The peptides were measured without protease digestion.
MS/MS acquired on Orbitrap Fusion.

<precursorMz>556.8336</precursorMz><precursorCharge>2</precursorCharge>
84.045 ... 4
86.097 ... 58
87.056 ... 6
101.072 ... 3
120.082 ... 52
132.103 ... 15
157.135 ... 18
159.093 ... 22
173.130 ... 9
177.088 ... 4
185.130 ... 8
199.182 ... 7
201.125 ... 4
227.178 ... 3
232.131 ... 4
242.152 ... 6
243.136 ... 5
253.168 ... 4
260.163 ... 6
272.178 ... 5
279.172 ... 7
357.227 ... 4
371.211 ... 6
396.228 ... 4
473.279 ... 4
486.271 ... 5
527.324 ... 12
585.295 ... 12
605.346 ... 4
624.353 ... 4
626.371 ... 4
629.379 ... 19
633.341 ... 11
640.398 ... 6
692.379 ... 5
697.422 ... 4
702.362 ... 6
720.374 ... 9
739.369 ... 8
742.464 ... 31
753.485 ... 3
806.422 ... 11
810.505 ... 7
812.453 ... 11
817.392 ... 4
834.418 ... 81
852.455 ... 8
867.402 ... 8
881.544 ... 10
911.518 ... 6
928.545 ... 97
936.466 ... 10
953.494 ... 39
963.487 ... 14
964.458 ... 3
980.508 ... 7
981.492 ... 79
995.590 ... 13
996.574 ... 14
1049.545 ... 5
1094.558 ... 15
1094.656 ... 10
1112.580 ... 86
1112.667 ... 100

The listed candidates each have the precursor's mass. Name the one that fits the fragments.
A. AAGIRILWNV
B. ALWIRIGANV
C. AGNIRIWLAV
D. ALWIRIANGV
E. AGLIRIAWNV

Choose B, ALWIRIGANV. Looking at matched b and y ions, we get 3 for A, 12 for B, 1 for C, 9 for D and 4 for E.

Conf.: very strong, 99%
Peak labels: 232.131 is y2 | 473.279 is y5 | 629.379 is y6 | 742.464 is y7 | 928.545 is y8 | 185.130 is b2 | 371.211 is b3 | 640.398 is b5 | 753.485 is b6 | 810.505 is b7 | 881.544 is b8 | 995.590 is b9 | 911.518 is y8-NH3 | 157.135 is a2 | 1112.667 is parent | 242.152 is internal IGA | 86.097 is imm. L/I | 87.056 is imm. N | 159.093 is imm. W
Likely co-fragmented peptide: SLREFSNFL (2+), giving 132.103 is y1 | 201.125 is b2 | 279.172 is y2 | 357.227 is b3 | 486.271 is b4 | 633.341 is b5 | 720.374 is b6 | 834.418 is b7 | 981.492 is b8